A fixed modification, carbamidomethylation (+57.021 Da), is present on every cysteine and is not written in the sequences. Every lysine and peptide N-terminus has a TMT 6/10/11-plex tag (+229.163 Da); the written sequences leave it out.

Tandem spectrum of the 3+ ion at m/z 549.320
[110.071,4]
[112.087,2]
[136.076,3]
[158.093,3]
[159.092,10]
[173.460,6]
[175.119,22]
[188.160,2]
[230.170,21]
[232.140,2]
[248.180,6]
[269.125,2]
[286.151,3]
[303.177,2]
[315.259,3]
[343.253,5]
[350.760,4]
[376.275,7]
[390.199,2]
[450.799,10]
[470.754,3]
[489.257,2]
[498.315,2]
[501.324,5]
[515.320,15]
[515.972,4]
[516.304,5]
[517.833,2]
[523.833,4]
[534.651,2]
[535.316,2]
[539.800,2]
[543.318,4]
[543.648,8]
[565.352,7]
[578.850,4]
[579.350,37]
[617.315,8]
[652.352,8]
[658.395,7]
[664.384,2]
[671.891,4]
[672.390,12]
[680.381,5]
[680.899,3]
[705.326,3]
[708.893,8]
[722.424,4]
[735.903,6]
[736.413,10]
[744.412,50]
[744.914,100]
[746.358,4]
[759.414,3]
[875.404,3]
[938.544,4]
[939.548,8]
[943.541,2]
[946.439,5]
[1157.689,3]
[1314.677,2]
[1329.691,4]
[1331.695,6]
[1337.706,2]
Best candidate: LKAEEQWQR
ID confidence: near certain
Modifications: only the fixed ones; Elemental formula: C68[13C]8H122N18[15N]2O20; Intensity explained: 40%; Bond coverage: 8 of 8; From protein: Phospholipid-transporting ATPase IC (ATP8B1, O43520); Protein positions: 1185-1193
Explained peaks: {"175.119": "y_1 +R", "303.177": "y_2 +Q", "489.257": "y_3 +W", "617.315": "y_4 +Q", "746.358": "y_5 +E", "875.404": "y_6 +E", "946.439": "y_7 +A", "652.352": "y_8++ +K", "343.253": "b_1 +L", "350.760": "b_2++ +K", "450.799": "b_4++ +AE", "515.320": "b_5++ +E", "1157.689": "b_6 +Q", "579.350": "b_6++", "672.390": "b_7++ +W", "736.413": "b_8++ +Q", "158.093": "y_1-NH3", "286.151": "y_2-NH3", "315.259": "a_1", "543.318": "p-H2O+++", "543.648": "p-NH3+++", "112.087": "imm R-NH3", "159.092": "imm W", "230.170": "whole tag"}

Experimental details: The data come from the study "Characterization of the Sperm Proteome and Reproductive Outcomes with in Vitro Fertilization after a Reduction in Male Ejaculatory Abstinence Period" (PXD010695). The material is from Homo sapiens. Experimental condition: material: sperm from semen; clinical group: normal. The protease used was trypsin. MS instrument: Orbitrap Fusion | fragmentation: HCD.